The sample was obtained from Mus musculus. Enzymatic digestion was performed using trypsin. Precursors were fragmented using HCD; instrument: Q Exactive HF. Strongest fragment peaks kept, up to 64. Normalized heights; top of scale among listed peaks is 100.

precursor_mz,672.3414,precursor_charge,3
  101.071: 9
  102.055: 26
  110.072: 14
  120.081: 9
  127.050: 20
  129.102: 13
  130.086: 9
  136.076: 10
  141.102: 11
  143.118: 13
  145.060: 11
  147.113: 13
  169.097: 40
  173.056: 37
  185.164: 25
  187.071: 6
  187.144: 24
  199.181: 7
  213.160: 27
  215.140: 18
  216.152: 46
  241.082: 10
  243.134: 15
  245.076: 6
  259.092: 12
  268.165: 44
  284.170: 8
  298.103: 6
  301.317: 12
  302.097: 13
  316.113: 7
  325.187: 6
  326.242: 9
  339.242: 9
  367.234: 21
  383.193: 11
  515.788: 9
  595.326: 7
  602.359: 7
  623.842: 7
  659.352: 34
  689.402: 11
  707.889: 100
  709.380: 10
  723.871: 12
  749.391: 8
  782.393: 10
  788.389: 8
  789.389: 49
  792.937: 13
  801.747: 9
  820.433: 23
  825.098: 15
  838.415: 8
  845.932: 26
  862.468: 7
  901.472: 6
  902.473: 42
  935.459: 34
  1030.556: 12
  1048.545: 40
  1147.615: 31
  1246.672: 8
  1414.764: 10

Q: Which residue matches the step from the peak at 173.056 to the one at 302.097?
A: The spacing of 129.041 matches glutamate (E), whose residue mass is 129.043.

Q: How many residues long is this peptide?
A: Length: 19 residues.

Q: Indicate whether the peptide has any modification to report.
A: The answer is no.

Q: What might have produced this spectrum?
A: GDEEGIPAVVIDMSGLREK, near certain

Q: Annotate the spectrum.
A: y13 2+ at 707.889; int(GIP) at 268.165; y9 at 1048.545; b2 at 173.056; y8 at 935.459; y12 2+ at 659.352; y10 at 1147.615; imm. E at 102.055; y7 at 820.433; int(PAVV) at 367.234; y15 2+ at 792.937; y1 at 147.113; b3 at 302.097; y1-H2O at 129.102; a2 at 145.060; y6 at 689.402; y13 at 1414.764; y1-NH3 at 130.086; y11 at 1246.672; y11 2+ at 623.842; int(EEG) at 316.113; y5 at 602.359; int(EEG-H2O) at 298.103

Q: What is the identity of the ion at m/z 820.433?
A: mz=820.433; ion=y7; description=the last 7 residues (MSGLREK), charge 1+

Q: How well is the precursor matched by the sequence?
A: Against the calculated m/z of 672.3420, the error is -0.9 ppm.

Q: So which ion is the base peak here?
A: The peak at m/z 707.889 is the ion y13 2+, which here means the last 13 residues (PAVVIDMSGLREK), charge 2+.